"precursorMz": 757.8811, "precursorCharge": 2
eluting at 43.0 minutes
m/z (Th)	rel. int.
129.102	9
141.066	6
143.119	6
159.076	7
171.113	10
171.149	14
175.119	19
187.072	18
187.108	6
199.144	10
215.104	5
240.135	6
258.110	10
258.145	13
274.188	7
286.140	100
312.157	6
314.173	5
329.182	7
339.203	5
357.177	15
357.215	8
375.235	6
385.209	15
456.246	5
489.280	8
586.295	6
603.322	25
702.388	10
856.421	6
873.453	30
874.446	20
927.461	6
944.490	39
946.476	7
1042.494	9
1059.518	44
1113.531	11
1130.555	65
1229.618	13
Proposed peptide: ADVVADANGVNNTVR
Chance of being right: 0.99
Lower-ranked matches: -
Mods: none
Explained intensity: 89%
Cleavages seen: 12 of 14
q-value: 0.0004
Observed mass: 1513.748 Da
Residues whose order the peaks leave open: A1-D2, N8-G9
Fragment annotation:
m/z 175.12: y1
m/z 274.19: y2
m/z 375.24: y3
m/z 489.28: y4
m/z 603.32: y5
m/z 702.39: y6
m/z 873.45: y8
m/z 944.49: y9
m/z 1059.52: y10
m/z 1130.56: y11
m/z 1229.62: y12
m/z 187.07: b2
m/z 286.14: b3
m/z 385.21: b4
m/z 456.25: b5
m/z 586.30: y5-NH3
m/z 856.42: y8-NH3
m/z 927.46: y9-NH3
m/z 1042.49: y10-NH3
m/z 1113.53: y11-NH3
m/z 159.08: a2
m/z 258.15: a3
m/z 357.22: a4
m/z 143.12: internal-VA-CO
m/z 171.11: internal-VA
m/z 171.15: internal-VV-CO
m/z 187.11: internal-DV-CO
m/z 199.14: internal-VV
m/z 215.10: internal-DV
m/z 258.11: internal-ADA
m/z 314.17: internal-DVV
m/z 357.18: internal-VADA

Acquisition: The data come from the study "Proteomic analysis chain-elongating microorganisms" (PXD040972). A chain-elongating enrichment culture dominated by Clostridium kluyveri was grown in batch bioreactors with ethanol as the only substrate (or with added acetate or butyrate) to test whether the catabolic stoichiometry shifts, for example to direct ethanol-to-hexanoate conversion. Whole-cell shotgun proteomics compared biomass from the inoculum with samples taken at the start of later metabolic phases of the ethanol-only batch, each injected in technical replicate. Sample details: organism: Clostridium kluyveri-dominated enrichment culture; material: cell pellet; medium: mineral medium. Digestion: trypsin. MS/MS on Q Exactive, fragmentation by HCD.